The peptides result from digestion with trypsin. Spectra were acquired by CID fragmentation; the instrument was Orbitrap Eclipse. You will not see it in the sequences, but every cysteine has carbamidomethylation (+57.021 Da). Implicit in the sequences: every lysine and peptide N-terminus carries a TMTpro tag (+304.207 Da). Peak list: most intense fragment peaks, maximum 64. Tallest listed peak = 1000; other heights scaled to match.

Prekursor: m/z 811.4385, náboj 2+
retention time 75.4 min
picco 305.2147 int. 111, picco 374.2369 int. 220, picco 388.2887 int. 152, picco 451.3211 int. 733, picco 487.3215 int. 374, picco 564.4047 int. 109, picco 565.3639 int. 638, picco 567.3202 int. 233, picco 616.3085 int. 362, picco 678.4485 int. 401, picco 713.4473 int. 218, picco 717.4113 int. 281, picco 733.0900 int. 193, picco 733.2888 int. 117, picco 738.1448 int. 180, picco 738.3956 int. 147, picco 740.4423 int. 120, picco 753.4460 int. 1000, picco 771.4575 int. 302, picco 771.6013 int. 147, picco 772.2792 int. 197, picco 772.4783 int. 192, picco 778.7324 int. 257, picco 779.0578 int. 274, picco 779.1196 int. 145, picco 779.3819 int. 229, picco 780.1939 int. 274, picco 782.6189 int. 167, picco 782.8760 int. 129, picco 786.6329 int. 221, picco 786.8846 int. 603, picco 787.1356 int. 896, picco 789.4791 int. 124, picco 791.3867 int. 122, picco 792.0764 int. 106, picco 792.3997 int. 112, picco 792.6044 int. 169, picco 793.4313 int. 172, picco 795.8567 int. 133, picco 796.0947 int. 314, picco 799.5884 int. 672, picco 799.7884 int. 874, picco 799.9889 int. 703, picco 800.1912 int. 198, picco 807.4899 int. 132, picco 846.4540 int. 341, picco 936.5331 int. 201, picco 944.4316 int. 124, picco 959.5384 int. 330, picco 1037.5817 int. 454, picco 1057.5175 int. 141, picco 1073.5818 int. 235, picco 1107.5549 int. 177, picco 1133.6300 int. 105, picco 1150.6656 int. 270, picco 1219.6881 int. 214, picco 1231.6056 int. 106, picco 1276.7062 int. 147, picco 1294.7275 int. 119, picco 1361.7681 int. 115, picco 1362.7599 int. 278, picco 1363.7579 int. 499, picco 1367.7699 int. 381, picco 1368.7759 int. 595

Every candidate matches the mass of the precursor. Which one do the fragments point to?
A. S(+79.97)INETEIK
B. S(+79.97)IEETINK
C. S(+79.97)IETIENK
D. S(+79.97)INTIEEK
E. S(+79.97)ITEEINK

E; S(+79.97)ITEEINK.

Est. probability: 0.99
Identified fragments:
- intact tag, 305.2147
- y1, 451.3211
- b2-H3PO4, 487.3215
- y2, 565.3639
- y7-NH3^2, 567.3202
- y3, 678.4485
- b4-H3PO4, 717.4113
- y4-H2O, 789.4791
- y4, 807.4899
- b5-H3PO4, 846.4540
- y5, 936.5331
- b5, 944.4316
- b6-H3PO4, 959.5384
- y6, 1037.5817
- b6, 1057.5175
- b7-H3PO4, 1073.5818
- y7-NH3, 1133.6300
- y7, 1150.6656